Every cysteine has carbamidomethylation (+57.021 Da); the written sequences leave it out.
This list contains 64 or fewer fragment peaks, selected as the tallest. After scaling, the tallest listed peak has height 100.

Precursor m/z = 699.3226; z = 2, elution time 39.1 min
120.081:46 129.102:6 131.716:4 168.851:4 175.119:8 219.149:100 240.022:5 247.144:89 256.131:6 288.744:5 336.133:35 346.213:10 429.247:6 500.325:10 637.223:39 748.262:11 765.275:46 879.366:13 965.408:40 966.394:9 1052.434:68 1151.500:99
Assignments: {"175.119": "y1 +R", "765.275": "y6", "965.408": "y8 +SL", "1052.434": "y9 +S", "1151.500": "y10 +V", "247.144": "b2 +FV", "346.213": "b3 +V", "748.262": "y6-NH3", "219.149": "a2", "120.081": "F immonium"}
Leading candidate: FVVSSLQ[Deamidated]GEDCR
ID confidence: fairly confident, 90%
Alternatives: none close
Modified residues: deamidation on Q7; Calculated monoisotopic mass: 1396.6293 Da; Cleavages seen: 5 of 11; Protein match: COMM domain-containing protein 5 (COMMD5, Q9GZQ3); Protein positions: 54-65; Measured neutral mass: 1396.631 Da; Stretches of unproven order: F1-V2, S5-L6, Q7-C11

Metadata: The origin of the sample is Homo sapiens. Digested with trypsin. Fragmentation | HCD.